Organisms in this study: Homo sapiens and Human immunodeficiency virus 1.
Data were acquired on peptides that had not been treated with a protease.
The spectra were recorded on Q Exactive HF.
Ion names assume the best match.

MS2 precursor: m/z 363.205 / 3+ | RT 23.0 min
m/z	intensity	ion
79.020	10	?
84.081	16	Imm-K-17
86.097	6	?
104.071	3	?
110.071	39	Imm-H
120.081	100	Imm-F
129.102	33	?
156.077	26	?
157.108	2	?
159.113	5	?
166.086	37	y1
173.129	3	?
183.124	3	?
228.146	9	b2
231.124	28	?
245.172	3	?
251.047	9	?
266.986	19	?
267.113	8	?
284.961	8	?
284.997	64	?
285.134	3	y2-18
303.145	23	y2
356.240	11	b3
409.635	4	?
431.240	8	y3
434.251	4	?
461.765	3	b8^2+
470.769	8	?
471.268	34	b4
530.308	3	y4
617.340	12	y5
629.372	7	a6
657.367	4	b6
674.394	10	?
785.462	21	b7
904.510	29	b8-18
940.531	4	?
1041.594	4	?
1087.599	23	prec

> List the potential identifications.
RAKDSVKHF - confident

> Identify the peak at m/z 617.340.
What appears at m/z 617.340 is y5, namely the last 5 residues (SVKHF), charge 1+.

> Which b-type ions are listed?
b2, b3, b4, b6, b7 and b8.

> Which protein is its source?
Dual adapter for phosphotyrosine and 3-phosphotyrosine and 3-phosphoinositide (DAPP1, Q9UN19, Homo sapiens), residues 75 to 83.

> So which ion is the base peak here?
The ion Imm-F gives the peak at m/z 120.081; it corresponds to the immonium ion of phenylalanine.